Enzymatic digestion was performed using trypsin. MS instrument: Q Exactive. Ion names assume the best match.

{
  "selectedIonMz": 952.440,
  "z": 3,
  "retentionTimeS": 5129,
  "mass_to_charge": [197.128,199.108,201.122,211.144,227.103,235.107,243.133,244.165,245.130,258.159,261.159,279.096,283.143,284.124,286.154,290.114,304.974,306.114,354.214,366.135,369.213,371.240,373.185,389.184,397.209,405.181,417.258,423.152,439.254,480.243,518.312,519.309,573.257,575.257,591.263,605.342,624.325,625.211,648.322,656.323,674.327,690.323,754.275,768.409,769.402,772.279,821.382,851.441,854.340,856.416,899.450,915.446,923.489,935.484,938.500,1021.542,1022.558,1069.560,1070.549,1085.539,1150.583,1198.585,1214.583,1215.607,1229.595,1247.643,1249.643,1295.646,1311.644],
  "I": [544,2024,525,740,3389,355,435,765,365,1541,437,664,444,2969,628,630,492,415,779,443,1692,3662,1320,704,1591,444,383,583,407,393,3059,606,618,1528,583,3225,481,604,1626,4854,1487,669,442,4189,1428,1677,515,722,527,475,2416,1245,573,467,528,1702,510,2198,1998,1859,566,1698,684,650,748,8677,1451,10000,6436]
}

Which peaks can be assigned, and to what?
y3+ +PVR = 371.240, y4+ +F = 518.312, y5+ +S = 605.342, y6+ +Y = 768.409, y7+ +M[Oxidation] = 915.446, y9+ +GL = 1085.539, y10+ +E = 1214.583, y11+ +P = 1311.644, y11++ = 656.323, b2+ +WV = 286.154, b3+ +S = 373.185, b5+ +MA = 575.257, b6+ +V = 674.327, y3-NH3+ = 354.214, y7-CH4SO+ = 851.441, y9-CH4SO+ = 1021.542, y10-CH4SO+ = 1150.583, y11-CH4SO+ = 1247.643, y11-CH4SO++ = 624.325, a2+ = 258.159, PEG internal = 284.124, SMA internal = 290.114, VSMA internal = 389.184, PEGL internal = 397.209, DGSY internal = 423.152

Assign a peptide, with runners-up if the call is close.
WVSMAVFSDGSYDVPEGLM[Oxidation]YSFPVR
ID confidence: highly likely, 85%
Could also be: WVSM[Oxidation]AVFSDGSYDVPEGLMYSFPVR - less likely, 15%